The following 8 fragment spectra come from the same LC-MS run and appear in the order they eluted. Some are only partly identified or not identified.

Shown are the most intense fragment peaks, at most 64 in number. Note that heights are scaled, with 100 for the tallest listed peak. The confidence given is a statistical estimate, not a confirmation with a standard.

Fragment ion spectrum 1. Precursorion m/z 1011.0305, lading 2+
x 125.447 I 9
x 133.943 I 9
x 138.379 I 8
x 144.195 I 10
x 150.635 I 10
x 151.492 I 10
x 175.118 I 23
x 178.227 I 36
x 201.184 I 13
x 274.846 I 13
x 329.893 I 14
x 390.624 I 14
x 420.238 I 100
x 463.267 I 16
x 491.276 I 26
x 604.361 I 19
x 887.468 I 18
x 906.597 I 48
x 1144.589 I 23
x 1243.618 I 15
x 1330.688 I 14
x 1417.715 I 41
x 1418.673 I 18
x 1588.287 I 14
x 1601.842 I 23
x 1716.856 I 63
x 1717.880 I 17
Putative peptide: (itraq8)-DALSSVQESQVAQQAR
Certainty: 99%
Other candidates: n/a
Fragment annotation: 420.238 b1, 1417.715 y13, 491.276 b2, 175.118 y1, 1144.589 y10, 1601.842 y15, 604.361 b3, 887.468 y8, 1243.618 y11, 1330.688 y12

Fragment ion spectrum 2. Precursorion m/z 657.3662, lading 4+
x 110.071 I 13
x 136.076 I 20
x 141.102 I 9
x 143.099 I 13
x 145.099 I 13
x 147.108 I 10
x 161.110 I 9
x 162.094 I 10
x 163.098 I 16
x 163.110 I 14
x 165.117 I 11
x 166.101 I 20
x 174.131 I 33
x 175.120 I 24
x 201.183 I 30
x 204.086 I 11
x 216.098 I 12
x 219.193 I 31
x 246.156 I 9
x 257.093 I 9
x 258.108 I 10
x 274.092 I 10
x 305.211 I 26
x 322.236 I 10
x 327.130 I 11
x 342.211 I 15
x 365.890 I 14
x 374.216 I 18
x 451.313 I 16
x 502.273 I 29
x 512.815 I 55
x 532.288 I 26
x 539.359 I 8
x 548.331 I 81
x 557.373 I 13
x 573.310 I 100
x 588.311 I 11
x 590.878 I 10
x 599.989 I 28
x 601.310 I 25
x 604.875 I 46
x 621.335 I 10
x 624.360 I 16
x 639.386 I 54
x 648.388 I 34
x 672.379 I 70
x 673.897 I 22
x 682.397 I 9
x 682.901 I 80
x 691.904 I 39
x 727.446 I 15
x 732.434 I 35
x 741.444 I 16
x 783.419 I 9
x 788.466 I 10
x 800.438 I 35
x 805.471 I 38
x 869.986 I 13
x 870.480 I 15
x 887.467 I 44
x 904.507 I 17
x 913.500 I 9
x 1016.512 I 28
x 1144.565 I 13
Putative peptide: (itraq8)-TAK(itraq8)DALSSVQESQVAQQAR at M+1
Certainty: 99%
Other candidates: n/a
Fragment annotation: 573.310 y5, 548.331 b5²⁺, 682.901 b8-H2O²⁺, 672.379 y6, 512.815 b4²⁺, 639.386 b7-H2O²⁺, 604.875 b6²⁺, 887.467 y8, 691.904 b8²⁺, 805.471 b10²⁺, 732.434 b9-H2O²⁺, 800.438 y7, 648.388 b7²⁺, 502.273 y4, 1016.512 y9, 305.211 cleaved tag, 175.120 y1, 374.216 y3, 904.507 b12-H2O²⁺, 741.444 b9²⁺, 870.480 b11²⁺ 13C, 1144.565 y10, 869.986 b11²⁺, 216.098 int. SQ, 258.108 int. QE, 246.156 y2, 913.500 b12²⁺, 783.419 y7-NH3

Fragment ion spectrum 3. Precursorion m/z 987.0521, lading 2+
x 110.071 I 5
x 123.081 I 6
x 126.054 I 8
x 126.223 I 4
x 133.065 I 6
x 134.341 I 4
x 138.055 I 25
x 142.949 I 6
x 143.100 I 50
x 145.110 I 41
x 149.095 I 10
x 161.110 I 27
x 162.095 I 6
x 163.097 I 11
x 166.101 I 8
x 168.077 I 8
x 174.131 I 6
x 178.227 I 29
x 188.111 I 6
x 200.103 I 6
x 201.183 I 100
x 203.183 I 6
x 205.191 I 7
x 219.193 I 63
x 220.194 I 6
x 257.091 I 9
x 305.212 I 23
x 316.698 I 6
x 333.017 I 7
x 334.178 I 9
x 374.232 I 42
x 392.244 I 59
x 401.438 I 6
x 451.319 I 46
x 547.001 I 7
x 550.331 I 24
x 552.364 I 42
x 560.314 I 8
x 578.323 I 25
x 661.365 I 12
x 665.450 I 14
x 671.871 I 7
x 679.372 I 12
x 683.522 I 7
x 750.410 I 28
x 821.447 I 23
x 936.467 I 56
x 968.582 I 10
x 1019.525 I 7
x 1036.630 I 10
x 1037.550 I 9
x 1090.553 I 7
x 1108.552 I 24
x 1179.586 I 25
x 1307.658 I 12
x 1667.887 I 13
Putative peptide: (itraq8)-SWTAADTAAQITK(itraq8) at M+1
Certainty: 98%
Other candidates: n/a
Fragment annotation: 392.244 b1, 936.467 b6, 451.319 y1, 552.364 y2, 750.410 b4, 1179.586 b9, 578.323 b2, 550.331 a2, 1108.552 b8, 821.447 b5, 305.212 cleaved tag, 665.450 y3, 679.372 b3, 661.365 b3-H2O, 1307.658 b10, 1036.630 y7, 560.314 b2-H2O, 1090.553 b8-H2O, 200.103 int. AQ

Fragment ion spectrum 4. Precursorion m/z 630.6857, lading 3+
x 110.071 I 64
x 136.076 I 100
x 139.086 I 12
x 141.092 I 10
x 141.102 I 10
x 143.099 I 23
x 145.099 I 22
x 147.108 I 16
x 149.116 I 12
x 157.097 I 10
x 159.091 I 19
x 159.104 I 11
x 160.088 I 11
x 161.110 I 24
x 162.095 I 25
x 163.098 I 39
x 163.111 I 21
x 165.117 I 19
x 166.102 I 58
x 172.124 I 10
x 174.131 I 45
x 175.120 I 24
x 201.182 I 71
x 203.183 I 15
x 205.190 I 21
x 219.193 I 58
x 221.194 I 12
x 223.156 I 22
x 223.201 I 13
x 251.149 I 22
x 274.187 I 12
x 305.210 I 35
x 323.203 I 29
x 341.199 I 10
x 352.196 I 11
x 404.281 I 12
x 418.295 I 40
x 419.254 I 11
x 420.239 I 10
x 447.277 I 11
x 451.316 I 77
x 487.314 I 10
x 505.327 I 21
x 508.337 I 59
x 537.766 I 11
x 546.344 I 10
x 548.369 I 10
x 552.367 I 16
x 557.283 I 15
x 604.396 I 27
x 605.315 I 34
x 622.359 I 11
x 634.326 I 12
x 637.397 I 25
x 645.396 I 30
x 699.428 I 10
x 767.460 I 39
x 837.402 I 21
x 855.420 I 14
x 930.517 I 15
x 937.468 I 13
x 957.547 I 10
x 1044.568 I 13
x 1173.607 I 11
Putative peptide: (itraq8)-ISVYYNEAHGK(itraq8) at M+1
Certainty: 99%
Other candidates: n/a
Fragment annotation: 136.076 imm Y, 451.316 y1, 110.071 imm H, 508.337 y2, 418.295 b1, 767.460 b4, 305.210 cleaved tag, 645.396 y3, 323.203 y3²⁺, 604.396 b3, 505.327 b2, 930.517 b5, 1044.568 b6, 634.326 y8-H2O²⁺, 1173.607 b7, 487.314 b2-H2O

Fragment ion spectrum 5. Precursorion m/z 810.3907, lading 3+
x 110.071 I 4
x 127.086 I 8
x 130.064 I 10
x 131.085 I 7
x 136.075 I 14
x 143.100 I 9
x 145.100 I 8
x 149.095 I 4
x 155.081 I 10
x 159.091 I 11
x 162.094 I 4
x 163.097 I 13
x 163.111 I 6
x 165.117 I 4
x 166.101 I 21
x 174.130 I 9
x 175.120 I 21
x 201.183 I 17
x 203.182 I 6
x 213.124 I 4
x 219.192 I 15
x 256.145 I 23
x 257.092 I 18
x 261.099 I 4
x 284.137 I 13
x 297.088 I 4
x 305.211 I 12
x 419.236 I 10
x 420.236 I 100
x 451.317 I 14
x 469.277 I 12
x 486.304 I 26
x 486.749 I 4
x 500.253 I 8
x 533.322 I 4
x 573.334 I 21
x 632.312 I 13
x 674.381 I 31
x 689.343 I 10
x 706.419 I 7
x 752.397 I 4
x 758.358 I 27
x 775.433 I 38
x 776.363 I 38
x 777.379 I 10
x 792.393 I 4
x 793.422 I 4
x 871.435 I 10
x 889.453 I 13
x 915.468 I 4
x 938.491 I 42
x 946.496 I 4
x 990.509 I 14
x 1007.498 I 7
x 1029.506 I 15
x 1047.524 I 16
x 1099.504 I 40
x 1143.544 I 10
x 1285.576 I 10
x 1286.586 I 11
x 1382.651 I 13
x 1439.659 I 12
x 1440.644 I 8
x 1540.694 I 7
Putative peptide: [+304.2054]-N[+0.9840]PDGSITGPWC[+58.0055]YTTSPTLR
Certainty: 90%
Other candidates: n/a
Fragment annotation: 420.236 b1, 938.491 y8, 1099.504 y9, 776.363 b5, 775.433 y7, 674.381 y6, 758.358 b5-H2O, 486.304 y4, 256.145 int. PW-CO, 573.334 y5, 175.120 y1, 1047.524 b8, 1029.506 b8-H2O, 136.075 imm Y, 990.509 b7, 1382.651 y11, 284.137 int. PW, 889.453 b6, 632.312 b3, 1439.659 y12, 305.211 cleaved tag, 469.277 y4-NH3, 1286.586 y10 13C, 159.091 imm W, 871.435 b6-H2O, 155.081 int. GP, 689.343 b4, 1285.576 y10, 127.086 int. GP-CO, 1540.694 y13

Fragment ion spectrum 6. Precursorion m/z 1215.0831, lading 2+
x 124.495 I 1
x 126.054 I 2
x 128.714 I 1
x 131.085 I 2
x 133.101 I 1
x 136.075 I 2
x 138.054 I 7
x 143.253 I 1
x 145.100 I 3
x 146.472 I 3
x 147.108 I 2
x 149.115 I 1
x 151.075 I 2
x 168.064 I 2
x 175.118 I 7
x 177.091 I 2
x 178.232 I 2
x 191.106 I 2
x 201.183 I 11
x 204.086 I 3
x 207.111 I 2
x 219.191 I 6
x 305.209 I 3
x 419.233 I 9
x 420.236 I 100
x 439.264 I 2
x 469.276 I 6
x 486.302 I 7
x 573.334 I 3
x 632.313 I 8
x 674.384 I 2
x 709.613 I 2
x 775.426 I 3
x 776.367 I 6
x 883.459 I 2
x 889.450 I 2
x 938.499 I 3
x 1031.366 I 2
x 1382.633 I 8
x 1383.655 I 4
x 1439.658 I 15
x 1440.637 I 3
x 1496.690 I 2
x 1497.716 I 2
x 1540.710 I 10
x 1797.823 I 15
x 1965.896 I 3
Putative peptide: [+304.2054]-N[+0.9840]PDGSITGPWC[+58.0055]YTTSPTLR
Certainty: 90%
Other candidates: n/a
Fragment annotation: 420.236 b1, 1797.823 y16, 1439.658 y12, 1540.710 y13, 1382.633 y11, 632.313 b3, 175.118 y1, 486.302 y4, 469.276 y4-NH3, 776.367 b5, 305.209 cleaved tag, 938.499 y8, 775.426 y7, 573.334 y5, 136.075 imm Y, 674.384 y6, 889.450 b6

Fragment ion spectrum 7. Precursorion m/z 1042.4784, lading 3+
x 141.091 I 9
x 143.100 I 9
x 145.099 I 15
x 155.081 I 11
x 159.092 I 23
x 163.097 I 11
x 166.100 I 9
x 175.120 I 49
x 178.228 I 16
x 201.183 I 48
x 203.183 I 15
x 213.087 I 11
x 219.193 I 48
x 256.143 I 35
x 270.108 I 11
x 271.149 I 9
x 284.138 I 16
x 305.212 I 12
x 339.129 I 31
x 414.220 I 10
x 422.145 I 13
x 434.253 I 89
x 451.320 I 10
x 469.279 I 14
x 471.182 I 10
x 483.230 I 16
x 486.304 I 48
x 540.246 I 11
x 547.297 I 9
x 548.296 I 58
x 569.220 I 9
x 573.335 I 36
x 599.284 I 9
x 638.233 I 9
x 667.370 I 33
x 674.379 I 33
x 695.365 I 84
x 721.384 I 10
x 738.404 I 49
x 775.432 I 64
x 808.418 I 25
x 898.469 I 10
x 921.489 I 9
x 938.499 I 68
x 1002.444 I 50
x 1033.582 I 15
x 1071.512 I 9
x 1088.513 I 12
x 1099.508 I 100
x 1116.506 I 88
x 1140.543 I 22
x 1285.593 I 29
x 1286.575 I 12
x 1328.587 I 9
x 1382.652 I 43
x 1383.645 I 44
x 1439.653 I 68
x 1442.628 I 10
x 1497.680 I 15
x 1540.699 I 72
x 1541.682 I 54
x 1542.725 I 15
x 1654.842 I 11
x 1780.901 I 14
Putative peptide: [+304.2054]-ENFC[+47.9847]RNPDGSITGPWC[+58.0055]YTTSPTLR
Certainty: 40%
Other candidates: n/a
Fragment annotation: 1099.508 y9, 434.253 b1, 1116.506 b6, 695.365 b3, 1540.699 y13, 1439.653 y12, 938.499 y8, 775.432 y7, 548.296 b2, 1002.444 b5, 175.120 y1, 486.304 y4, 1383.645 y11 13C, 1382.652 y11, 573.335 y5, 256.143 int. PW-CO, 674.379 y6, 667.370 a3, 1285.593 y10, 159.092 imm W, 1140.543 y20²⁺, 483.230 int. RNPD, 284.138 int. PW, 469.279 y4-NH3, 422.145 int. C[+47.9847]RN, 1088.513 a6, 305.212 cleaved tag, 213.087 int. PD, 270.108 int. PDG, 155.081 int. GP, 271.149 int. RN, 1328.587 b8

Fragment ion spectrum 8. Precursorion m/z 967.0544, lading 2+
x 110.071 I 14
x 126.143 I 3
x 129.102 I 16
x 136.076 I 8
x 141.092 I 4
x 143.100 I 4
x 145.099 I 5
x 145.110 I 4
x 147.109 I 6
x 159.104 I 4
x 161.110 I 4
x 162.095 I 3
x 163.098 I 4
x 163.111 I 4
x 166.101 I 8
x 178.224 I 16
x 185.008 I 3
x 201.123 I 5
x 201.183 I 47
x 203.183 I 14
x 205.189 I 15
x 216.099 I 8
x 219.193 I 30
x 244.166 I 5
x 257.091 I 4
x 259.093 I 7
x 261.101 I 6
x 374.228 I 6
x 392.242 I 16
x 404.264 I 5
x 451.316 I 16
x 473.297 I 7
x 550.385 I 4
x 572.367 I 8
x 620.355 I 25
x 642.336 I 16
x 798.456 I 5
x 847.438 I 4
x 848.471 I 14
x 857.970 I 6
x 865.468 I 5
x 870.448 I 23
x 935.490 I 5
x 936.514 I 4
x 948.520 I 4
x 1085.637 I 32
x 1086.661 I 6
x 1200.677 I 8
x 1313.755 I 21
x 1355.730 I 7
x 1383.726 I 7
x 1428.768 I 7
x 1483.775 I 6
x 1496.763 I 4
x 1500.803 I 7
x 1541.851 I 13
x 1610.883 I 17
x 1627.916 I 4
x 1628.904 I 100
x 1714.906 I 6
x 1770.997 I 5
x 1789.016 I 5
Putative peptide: (itraq8)-SLDLDSIIAEVK(itraq8) and a sodium ion in place of a proton (+21.982 Da), position not fixed by the fragments
Certainty: 90%
Other candidates: n/a
Fragment annotation: 1085.637 y7, 620.355 b3, 1313.755 y9, 392.242 b1, 451.316 y1, 848.471 b5, 1541.851 y11, 1200.677 y8, 1428.768 y10, 1383.726 b10, 1355.730 a10, 935.490 b6, 550.385 y2

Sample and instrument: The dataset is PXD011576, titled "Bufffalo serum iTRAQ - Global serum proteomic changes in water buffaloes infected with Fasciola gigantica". In terms of species, the sample is from Bos taurus. The sample: material: serum; extract: abundant protein depletion (ProteoMiner), tryptic peptides. Digested with trypsin. Note that the data were acquired on LTQ Orbitrap with HCD fragmentation.